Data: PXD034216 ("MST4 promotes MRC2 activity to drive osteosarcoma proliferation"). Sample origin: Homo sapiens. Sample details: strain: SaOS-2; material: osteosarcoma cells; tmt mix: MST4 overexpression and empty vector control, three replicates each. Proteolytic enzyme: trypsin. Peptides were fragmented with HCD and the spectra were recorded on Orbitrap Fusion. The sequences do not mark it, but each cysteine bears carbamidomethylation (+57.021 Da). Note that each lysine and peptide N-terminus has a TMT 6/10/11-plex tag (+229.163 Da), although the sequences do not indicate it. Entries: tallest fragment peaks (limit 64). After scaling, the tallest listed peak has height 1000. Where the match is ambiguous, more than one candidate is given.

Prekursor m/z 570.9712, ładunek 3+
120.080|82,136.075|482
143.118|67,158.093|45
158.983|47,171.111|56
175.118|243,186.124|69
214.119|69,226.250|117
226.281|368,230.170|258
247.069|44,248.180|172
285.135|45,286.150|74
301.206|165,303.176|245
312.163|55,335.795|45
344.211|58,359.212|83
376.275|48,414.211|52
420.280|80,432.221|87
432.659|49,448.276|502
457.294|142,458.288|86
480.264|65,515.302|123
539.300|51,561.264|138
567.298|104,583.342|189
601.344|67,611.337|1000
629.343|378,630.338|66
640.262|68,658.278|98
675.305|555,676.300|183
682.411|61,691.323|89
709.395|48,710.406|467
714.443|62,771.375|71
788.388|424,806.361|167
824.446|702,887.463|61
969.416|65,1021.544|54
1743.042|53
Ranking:
1. AFYVNVLNEEQR, probability 99%
Elemental formula: C74[13C]4H120N19[15N]O23
Calculated mass: 1709.8940 Da
Explained intensity: 66%
Bonds covered: 11 of 11
Protein: Catalase (CAT, P04040)
Residues: 445-456
Protein's organism: Homo sapiens
Precursor neutral mass: 1709.892 Da
Peak labels: 120.080 is Imm-F, 136.075 is Imm-Y, 158.093 is y1-NH3, 175.118 is y1, 186.124 is VN-CO internal, 214.119 is VN internal, 230.170 is whole tag, 286.150 is y2-NH3, 301.206 is b1, 303.176 is y2, 414.211 is y3-H2O, 420.280 is a2, 432.221 is y3, 448.276 is b2, 561.264 is y4, 583.342 is a3, 611.337 is b3, 658.278 is y5-NH3, 675.305 is y5, 682.411 is a4, 710.406 is b4, 788.388 is y6, 824.446 is b5, 887.463 is y7